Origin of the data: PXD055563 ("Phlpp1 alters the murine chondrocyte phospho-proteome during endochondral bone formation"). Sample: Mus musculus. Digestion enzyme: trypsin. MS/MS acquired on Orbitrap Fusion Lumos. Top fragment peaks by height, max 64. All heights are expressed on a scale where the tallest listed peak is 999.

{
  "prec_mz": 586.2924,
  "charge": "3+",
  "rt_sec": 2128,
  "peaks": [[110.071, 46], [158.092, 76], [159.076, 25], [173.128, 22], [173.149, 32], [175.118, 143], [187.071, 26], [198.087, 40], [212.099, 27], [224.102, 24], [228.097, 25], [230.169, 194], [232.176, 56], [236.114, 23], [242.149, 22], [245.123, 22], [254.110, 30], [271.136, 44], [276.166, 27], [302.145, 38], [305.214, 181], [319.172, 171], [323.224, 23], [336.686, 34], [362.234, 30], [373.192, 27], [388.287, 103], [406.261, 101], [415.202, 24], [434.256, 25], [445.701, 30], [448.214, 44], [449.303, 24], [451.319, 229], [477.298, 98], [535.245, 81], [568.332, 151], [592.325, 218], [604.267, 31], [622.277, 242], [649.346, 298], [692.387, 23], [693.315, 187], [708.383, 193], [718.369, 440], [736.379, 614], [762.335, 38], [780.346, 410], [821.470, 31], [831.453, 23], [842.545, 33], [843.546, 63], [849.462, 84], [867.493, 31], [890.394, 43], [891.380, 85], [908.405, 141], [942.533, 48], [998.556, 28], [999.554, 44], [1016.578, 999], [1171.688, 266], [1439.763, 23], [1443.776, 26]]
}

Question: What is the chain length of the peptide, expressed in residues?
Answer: Residues: 15.

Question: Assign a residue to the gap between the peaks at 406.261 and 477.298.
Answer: The spacing of 71.037 matches alanine (A), whose residue mass is 71.037.

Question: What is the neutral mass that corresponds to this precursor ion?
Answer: 1755.855 Da, found by subtracting 1.00728 from the m/z and multiplying the difference by 3.

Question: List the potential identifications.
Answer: (+304.21)-TADGSLQSASSEGSR (confidence 99%)

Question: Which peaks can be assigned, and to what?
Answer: 158.092 = y1-NH3+, 159.076 = internal SA, 175.118 = y1+, 187.071 = internal AD, 242.149 = internal LQ, 245.123 = y2-NH3+, 302.145 = y3-NH3+, 305.214 = whole tag, 319.172 = y3+, 406.261 = b1+, 445.701 = y9-H2O++, 448.214 = y4+, 449.303 = a2+, 477.298 = b2+, 535.245 = y5+, 592.325 = b3+, 604.267 = y6-H2O+, 622.277 = y6+, 649.346 = b4+, 693.315 = y7+, 708.383 = a5+, 718.369 = b5-H2O+, 736.379 = b5+, 762.335 = y8-H2O+, 780.346 = y8+, 821.470 = a6+, 831.453 = b6-H2O+, 849.462 = b6+, 890.394 = y9-H2O+, 891.380 = y9-NH3+, 908.405 = y9+

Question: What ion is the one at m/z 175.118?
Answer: The ion observed at m/z 175.118 is y1+. It represents the last residue (R), charge 1+.